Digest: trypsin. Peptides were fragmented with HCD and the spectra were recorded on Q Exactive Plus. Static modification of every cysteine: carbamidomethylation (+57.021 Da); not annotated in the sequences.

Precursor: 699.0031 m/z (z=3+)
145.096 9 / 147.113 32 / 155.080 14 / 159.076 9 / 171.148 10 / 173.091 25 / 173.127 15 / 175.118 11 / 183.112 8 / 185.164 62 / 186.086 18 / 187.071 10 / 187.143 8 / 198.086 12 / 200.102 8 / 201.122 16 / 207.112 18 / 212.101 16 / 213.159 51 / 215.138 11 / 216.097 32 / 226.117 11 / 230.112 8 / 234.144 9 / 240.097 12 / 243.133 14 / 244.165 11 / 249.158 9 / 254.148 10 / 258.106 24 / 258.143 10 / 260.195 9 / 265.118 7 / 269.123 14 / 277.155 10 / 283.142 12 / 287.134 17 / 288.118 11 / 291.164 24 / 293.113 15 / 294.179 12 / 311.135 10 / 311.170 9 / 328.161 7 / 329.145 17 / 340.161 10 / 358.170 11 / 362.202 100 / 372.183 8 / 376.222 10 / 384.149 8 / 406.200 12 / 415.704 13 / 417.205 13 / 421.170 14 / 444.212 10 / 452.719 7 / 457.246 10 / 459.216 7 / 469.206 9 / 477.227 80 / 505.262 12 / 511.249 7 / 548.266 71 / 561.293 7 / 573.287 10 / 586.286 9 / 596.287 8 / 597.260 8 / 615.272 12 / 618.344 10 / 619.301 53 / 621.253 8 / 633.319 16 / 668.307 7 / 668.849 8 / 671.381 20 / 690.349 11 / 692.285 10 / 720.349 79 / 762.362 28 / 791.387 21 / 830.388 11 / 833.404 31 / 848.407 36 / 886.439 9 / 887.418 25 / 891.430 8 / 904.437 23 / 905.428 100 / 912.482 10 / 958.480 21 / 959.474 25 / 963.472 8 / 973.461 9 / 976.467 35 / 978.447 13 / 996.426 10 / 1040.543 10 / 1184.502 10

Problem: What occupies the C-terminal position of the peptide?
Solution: Lysine [K].

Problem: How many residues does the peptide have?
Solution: The peptide is 22 residues long.

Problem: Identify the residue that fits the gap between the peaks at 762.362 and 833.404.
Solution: Gap 71.042: alanine (A), residue mass 71.037.

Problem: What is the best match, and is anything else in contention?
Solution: VLYEQEAASQAGGATAADAGSK
Conf.: firm

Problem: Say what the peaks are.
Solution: 147.113 = y1; 234.144 = y2; 291.164 = y3; 362.202 = y4; 477.227 = y5; 548.266 = y6; 619.301 = y7; 720.349 = y8; 791.387 = y9; 848.407 = y10; 905.428 = y11; 976.467 = y12; 596.287 = y14(2+); 213.159 = b2; 376.222 = b3; 505.262 = b4; 633.319 = b5; 762.362 = b6; 833.404 = b7; 904.437 = b8; 173.091 = y4-NH3(2+); 459.216 = y5-H2O; 230.112 = y5-H2O(2+); 830.388 = y10-H2O; 415.704 = y10-H2O(2+); 444.212 = y11-H2O(2+); 887.418 = b8-NH3; 973.461 = b9-H2O; 185.164 = a2; 159.076 = int. AS; 186.086 = int. AGG; 187.071 = int. AD; 198.086 = int. SQ-H2O; 200.102 = int. QA; 216.097 = int. SQ; 240.097 = int. EQ-H2O; 249.158 = int. LY-CO; 258.106 = int. EQ; 265.118 = int. YE-CO; 269.123 = int. ASQ-H2O; 277.155 = int. LY; 287.134 = int. ASQ; 293.113 = int. YE; 311.135 = int. QEA-H2O; 329.145 = int. QEA; 358.170 = int. AASQ; 421.170 = int. YEQ

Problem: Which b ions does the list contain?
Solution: b2, b3, b4, b5, b6, b7 and b8.